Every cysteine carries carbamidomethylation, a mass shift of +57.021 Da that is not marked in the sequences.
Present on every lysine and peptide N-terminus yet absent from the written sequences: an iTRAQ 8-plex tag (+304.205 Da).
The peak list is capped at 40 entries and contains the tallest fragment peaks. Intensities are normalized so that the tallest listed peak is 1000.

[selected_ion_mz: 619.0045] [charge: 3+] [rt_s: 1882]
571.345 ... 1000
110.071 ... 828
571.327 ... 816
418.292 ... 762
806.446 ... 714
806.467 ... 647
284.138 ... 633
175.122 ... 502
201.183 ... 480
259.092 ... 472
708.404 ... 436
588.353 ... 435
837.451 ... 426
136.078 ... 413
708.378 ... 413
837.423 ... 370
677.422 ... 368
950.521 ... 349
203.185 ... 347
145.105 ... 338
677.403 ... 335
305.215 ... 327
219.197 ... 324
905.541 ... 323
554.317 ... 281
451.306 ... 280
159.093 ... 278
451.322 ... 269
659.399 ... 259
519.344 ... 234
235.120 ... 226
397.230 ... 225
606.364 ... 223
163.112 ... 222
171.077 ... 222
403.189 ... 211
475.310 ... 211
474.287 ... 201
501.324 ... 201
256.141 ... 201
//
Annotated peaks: y1 +R at 175.122, y3 +WI at 474.287, y4 +P at 571.327, y5 +H at 708.404, y6 +E at 837.423, y7 +L at 950.521, b1 +I at 418.292, b2 +T at 519.344, b4 +SA at 677.422, b5 +E at 806.446, b6 +V at 905.541, y4-NH3 at 554.317, b4-H2O at 659.399, int(HP) at 235.120, int(PW) at 284.138, immonium H at 110.071, immonium W at 159.093, whole tag at 305.215
Candidates:
1. ITSAEVLEHPWIR - confident, 99%
Modifications: only the fixed ones
Formula: C78[13C]7H135N22[15N]O23
Calculated monoisotopic mass: 1854.0306 Da
Precursor mass error: -21.0 ppm
Intensity explained: 50%
Bond coverage: 10 of 12
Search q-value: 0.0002
Protein's organism: Arachis hypogaea
Neutral mass: 1853.992 Da
Stretches of unproven order: S3-A4, W11-I12

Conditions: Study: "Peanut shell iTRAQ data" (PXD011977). The material is from Arachis hypogaea. Sample details: run type: fraction series; material: shell; extract: high-pH reversed-phase peptide fraction; itraq channels: mixed treatment conditions. Proteins were cut into peptides with trypsin. Acquisition instrument: TripleTOF 5600.